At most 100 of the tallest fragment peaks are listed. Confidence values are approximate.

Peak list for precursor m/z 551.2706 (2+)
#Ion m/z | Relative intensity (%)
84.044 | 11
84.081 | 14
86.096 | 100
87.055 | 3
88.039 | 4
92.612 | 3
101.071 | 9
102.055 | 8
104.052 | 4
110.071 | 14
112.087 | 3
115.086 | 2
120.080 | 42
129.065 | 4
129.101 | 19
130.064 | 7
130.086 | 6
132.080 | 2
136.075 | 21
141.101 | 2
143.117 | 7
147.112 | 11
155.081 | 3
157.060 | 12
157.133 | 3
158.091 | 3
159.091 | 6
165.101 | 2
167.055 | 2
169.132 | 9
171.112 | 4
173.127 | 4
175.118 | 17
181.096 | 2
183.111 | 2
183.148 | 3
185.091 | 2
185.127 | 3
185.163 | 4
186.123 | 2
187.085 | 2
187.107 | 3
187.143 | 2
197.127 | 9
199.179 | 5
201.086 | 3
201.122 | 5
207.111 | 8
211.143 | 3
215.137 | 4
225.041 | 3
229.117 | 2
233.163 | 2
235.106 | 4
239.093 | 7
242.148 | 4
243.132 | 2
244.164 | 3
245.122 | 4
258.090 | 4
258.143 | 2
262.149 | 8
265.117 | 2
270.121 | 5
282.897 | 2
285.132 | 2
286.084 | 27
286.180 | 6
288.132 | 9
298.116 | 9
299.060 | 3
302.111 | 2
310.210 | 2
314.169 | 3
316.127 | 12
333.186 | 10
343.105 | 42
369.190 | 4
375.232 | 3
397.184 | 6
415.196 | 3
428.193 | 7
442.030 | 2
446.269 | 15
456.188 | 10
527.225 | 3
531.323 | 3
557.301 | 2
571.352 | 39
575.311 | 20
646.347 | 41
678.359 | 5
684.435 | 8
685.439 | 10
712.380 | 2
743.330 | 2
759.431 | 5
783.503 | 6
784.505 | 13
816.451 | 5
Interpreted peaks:
- 175.118: y1 +R
- 262.149: y2 +S
- 333.186: y3 +A
- 446.269: y4 +L
- 575.311: y5 +E
- 646.347: y6 +A
- 759.431: y7 +L
- 816.451: y8 +G
- 286.084: b3 +C(+39.99)AA
- 343.105: b4 +G
- 456.188: b5 +L
- 527.225: b6 +A
- 158.091: y1-NH3
- 245.122: y2-NH3
- 557.301: y5-H2O
- 258.090: a3
- 428.193: a5
- 242.148: internal AGL
- 314.169: internal LAE
- 84.044: imm. E-H2O
- 86.096: imm. L/I
- 102.055: imm. E
- 112.087: imm. R-NH3
Candidates:
1. C(+39.99)AAGLAELASR [70%]
Precursor neutral mass: 1100.527 Da

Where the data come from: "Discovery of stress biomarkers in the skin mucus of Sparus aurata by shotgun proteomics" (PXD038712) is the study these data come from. Taxonomy: Sparus aurata. Experimental condition: material: skin mucus; treatment: repeated net-handling. The digest was prepared with trypsin. The measurements were made on Q Exactive.